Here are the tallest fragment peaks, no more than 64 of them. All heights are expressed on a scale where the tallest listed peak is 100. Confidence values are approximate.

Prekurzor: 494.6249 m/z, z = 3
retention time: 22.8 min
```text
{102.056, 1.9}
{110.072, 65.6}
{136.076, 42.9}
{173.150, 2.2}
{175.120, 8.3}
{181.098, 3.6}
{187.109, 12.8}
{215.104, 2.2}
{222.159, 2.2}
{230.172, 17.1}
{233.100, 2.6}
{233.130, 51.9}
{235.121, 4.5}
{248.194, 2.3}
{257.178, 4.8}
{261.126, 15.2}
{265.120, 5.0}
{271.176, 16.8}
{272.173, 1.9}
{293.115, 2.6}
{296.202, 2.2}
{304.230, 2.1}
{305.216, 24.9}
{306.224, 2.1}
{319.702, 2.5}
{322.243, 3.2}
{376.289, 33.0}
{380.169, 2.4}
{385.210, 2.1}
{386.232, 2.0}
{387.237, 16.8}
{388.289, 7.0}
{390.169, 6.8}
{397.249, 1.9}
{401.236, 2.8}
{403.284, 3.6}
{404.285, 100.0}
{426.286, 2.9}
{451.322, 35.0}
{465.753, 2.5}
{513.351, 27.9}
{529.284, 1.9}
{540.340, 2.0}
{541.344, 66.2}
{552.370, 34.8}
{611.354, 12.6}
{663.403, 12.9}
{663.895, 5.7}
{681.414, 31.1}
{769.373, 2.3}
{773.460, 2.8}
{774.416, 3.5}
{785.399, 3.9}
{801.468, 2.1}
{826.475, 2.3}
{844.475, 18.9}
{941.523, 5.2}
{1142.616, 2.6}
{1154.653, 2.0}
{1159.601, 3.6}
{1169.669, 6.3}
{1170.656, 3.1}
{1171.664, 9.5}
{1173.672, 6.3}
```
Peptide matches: {"[TMTpro]-VHPYETK[TMTpro]": "99%"}
PTMs: a TMTpro tag on the N-terminus and a TMTpro tag on K7; Chemical formula: C56[13C]14H110N12[15N]4O18; Precursor mass error: -0.4 ppm; Intensity explained: 78%; Source protein: Vacuolar protein sorting 13D (Vps13d, B1ART2); Residues: 4038-4044; Order not shown by the fragments: none
Ion assignments: b1 404.285; b2 541.344; Imm-H 110.072; PY-CO internal 233.130; Imm-Y 136.076; y1 451.322; y2 552.370; a1 376.289; y3 681.414; a2 513.351; whole tag 305.216; y4 844.475; b2²⁺ 271.176; PY internal 261.126; y3-H2O 663.403; PYE internal 390.169; y5 941.523; YE-CO internal 265.120; HP internal 235.121; b4²⁺ 401.236; YE internal 293.115; b3²⁺ 319.702; b5²⁺ 465.753; y4-H2O 826.475; b4 801.468; Imm-E 102.056

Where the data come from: The sample was taken from Mus musculus. The sample: material: medial prefrontal cortex. Peptides were generated by digestion with trypsin. The mass spectrometer was Orbitrap Fusion Lumos.